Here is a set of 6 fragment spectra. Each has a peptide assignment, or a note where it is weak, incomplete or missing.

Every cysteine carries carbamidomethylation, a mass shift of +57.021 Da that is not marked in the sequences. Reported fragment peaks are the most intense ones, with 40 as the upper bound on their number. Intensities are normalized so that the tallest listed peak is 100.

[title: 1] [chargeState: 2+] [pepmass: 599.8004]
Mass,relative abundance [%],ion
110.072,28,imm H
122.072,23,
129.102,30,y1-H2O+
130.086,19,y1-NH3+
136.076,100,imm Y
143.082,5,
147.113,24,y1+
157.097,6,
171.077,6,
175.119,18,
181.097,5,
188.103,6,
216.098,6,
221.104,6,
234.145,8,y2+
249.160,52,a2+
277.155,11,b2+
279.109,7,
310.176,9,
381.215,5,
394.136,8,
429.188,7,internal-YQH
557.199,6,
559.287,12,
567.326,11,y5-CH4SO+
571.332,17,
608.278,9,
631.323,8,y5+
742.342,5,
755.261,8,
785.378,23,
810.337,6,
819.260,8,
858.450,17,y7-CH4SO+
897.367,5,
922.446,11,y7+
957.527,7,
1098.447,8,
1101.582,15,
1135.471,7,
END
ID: YIYQHM(ox)ISK, 0.98

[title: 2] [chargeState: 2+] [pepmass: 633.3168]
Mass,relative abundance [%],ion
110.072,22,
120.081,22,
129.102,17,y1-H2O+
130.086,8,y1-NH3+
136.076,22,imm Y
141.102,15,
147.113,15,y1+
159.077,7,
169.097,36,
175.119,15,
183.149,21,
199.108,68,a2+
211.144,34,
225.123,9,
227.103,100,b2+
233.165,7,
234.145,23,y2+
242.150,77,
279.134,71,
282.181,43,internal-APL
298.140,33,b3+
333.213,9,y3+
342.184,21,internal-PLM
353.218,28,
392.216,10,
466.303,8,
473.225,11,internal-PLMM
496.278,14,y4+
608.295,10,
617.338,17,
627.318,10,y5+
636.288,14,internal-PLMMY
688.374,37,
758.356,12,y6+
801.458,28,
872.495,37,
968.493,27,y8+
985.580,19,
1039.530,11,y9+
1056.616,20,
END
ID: PEAPLMMYVSK, 0.99

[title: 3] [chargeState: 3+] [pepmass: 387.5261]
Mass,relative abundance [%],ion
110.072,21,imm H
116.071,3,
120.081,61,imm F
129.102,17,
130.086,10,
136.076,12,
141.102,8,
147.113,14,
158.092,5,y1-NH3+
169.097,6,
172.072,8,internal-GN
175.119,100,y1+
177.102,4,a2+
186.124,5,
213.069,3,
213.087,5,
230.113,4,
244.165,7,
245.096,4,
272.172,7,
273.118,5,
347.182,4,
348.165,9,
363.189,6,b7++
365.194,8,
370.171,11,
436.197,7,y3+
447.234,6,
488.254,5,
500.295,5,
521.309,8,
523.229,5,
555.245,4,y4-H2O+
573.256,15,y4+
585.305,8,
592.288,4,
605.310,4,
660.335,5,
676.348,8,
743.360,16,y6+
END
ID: FGNVGLHTCR, 0.60 or something unlisted, 0.40

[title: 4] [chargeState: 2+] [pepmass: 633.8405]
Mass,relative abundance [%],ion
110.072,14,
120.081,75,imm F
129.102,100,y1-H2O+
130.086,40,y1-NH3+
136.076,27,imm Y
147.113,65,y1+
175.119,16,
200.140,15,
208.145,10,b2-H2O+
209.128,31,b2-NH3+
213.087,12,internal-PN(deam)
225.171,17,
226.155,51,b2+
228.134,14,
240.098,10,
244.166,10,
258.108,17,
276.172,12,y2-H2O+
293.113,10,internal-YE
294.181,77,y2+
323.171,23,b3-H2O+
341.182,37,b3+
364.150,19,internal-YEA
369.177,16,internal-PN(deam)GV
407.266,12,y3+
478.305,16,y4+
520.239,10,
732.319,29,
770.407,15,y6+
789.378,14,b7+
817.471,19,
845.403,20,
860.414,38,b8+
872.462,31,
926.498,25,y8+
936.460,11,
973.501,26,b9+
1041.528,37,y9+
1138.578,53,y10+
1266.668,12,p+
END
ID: KPN(deam)GVYEAIFK, 0.99

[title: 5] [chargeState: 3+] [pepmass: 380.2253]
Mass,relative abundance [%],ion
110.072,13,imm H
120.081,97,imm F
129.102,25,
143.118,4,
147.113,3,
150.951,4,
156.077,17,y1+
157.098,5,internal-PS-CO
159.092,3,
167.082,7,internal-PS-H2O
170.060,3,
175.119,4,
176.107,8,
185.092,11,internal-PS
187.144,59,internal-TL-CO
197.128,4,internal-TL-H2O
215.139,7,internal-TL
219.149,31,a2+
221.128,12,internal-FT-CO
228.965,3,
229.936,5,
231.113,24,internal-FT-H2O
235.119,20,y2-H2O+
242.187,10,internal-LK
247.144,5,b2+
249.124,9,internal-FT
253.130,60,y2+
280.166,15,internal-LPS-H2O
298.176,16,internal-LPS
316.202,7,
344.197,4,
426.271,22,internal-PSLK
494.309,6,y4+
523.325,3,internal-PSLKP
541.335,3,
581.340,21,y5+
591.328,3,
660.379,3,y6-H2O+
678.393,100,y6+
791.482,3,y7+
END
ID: VFTLPSLKPH, 0.99

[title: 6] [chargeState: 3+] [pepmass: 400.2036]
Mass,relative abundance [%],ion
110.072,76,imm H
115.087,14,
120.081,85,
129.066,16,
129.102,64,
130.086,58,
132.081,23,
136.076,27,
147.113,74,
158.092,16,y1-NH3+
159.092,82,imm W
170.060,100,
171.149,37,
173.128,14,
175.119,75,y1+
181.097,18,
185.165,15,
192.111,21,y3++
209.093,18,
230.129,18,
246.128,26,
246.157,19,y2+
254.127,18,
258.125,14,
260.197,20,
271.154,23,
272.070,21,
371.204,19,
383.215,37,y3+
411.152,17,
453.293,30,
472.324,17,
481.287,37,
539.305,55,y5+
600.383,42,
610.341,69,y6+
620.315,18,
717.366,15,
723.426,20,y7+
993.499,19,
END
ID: WQCLAGVHAR isolated at M+1, 0.99

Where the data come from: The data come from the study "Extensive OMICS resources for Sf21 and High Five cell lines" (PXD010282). The study covers Spodoptera frugiperda and Trichoplusia ni. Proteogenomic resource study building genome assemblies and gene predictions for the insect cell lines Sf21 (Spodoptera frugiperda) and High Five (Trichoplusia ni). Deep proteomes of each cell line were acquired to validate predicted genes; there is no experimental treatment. Protein cleavage by trypsin. Fragments with a clear isotope pattern were recalculated as singly charged ions.